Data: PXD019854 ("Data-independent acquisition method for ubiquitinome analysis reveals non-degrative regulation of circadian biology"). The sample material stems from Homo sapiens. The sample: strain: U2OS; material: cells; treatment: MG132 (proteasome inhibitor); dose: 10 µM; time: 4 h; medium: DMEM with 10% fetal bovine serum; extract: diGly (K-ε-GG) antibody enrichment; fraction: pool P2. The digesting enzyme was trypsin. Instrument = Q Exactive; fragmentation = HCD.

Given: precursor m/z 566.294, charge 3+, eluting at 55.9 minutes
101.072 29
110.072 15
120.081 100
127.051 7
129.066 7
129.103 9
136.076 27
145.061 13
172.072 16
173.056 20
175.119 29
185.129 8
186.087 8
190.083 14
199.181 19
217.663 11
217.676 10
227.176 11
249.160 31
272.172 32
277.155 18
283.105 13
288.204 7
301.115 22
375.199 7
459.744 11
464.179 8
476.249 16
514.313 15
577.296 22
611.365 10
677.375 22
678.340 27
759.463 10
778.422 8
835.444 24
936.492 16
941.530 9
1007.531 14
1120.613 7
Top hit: DGQYILATGTYK(+114.04)PR (0.99)
Theoretical neutral mass: 1695.8580 Da
Matched intensity: 58%
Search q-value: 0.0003
Protein match: Nucleolar protein 10 (NOL10, Q9BSC4)
Location: 63-76
Taxon: Homo sapiens
Observed mass: 1695.860 Da
Peak labels:
mz,ion
101.072,Imm-Q
136.076,Imm-Y
145.061,a2
173.056,b2
175.119,y1
185.129,int LA
186.087,int GQ
199.181,int IL-CO
227.176,int IL
249.160,int YI-CO
272.172,y2
277.155,int YI
283.105,b3-H2O
301.115,b3
459.744,y7-H2O²⁺
464.179,b4
514.313,y3
677.375,y4
778.422,y5
835.444,y6
936.492,y7
1007.531,y8
1120.613,y9